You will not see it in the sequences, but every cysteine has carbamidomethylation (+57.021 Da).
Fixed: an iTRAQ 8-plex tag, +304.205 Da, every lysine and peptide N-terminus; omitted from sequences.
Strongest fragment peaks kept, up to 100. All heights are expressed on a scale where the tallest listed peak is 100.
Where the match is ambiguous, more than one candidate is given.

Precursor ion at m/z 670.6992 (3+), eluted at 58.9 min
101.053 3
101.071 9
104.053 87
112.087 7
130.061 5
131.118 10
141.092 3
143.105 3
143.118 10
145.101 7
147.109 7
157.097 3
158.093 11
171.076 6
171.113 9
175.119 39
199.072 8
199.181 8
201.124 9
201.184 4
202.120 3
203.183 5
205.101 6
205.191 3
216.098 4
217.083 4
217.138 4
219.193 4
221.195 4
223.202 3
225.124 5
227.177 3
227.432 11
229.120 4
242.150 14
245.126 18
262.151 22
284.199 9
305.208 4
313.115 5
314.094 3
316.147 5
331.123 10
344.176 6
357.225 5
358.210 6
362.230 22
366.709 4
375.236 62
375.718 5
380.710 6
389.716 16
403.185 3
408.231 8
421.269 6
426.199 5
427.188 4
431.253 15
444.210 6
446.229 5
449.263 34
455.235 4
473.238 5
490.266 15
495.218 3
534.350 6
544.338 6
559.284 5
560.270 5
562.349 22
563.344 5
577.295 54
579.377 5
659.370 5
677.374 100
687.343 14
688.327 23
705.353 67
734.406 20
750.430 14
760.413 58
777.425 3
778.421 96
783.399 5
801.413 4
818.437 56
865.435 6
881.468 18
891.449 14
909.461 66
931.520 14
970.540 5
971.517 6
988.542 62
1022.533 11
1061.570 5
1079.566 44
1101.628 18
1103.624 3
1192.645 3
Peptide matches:
  GSLDTMLGLLQSDLSR [firm]
Mass error: -0.6 ppm | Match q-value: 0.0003 | From protein: Transforming growth factor beta-1-induced transcript 1 protein (TGFB1I1, A0A8C2RAE5) | Residues: 329-344
Explained peaks: 175.119 y1 | 262.151 y2 | 375.236 y3 | 490.266 y4 | 577.295 y5 | 705.353 y6 | 818.437 y7 | 931.520 y8 | 988.542 y9 | 1101.628 y10 | 362.230 b1 | 449.263 b2 | 562.349 b3 | 677.374 b4 | 778.421 b5 | 909.461 b6 | 1022.533 b7 | 1079.566 b8 | 1192.645 b9 | 158.093 y1-NH3 | 245.126 y2-NH3 | 357.225 y3-H2O | 358.210 y3-NH3 | 473.238 y4-NH3 | 559.284 y5-H2O | 560.270 y5-NH3 | 687.343 y6-H2O | 688.327 y6-NH3 | 344.176 y6-H2O^2 | 801.413 y7-NH3 | 970.540 y9-H2O | 971.517 y9-NH3 | 431.253 b2-H2O | 544.338 b3-H2O | 659.370 b4-H2O | 760.413 b5-H2O | 891.449 b6-H2O | 1061.570 b8-H2O | 421.269 a2 | 534.350 a3 | 750.430 a5 | 881.468 a6 | 143.118 int. LG-CO | 171.113 int. LG | 199.072 int. DT-H2O | 199.181 int. LL-CO | 201.124 int. SL | 216.098 int. QS | 217.083 int. DT | 227.177 int. LL | 229.120 int. LD | 242.150 int. LQ | 284.199 int. LGL | 313.115 int. QSD-H2O | 316.147 int. SLD | 331.123 int. QSD | 444.210 int. LQSD | 101.071 imm. Q | 104.053 imm. M | 112.087 imm. R-NH3

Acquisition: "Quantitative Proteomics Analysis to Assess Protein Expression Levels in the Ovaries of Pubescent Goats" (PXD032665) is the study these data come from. Material from Capra hircus was analysed. Digest: trypsin. Mass spectrometer used: Q Exactive HF.